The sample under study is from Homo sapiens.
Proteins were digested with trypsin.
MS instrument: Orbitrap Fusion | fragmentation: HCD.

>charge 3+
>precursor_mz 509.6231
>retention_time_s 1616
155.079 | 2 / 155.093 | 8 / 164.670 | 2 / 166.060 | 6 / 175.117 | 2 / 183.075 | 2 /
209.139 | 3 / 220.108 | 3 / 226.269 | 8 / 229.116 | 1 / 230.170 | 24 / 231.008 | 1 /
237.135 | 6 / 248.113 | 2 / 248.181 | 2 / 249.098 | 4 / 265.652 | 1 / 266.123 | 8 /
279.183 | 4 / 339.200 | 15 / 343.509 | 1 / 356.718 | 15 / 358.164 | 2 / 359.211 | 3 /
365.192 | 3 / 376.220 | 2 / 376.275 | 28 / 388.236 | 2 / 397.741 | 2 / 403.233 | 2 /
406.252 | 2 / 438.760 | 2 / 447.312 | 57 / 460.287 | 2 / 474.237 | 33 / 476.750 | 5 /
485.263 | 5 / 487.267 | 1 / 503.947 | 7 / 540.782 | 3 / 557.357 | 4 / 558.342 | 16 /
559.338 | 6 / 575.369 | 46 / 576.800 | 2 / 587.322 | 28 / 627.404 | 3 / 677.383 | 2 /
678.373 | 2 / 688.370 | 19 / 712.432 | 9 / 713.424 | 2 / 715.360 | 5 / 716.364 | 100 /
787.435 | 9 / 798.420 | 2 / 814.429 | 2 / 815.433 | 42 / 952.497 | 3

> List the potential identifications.
- [+229.1629]-EDLEVHQAK[+229.1629] 99%

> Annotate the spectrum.
209.139: int VH-CO
229.116: int DL
230.170: cleaved tag
237.135: int VH
266.123: int HQ
356.718: y4++
359.211: b1
365.192: int VHQ
376.275: y1
397.741: y5-NH3++
406.252: y5++
447.312: y2
474.237: b2
476.750: b6++
503.947: prec-NH3+++
540.782: b7++
557.357: y3-H2O
558.342: y3-NH3
575.369: y3
587.322: b3
688.370: a4
712.432: y4
716.364: b4
787.435: a5
815.433: b5
952.497: b6

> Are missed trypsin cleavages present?
None were missed.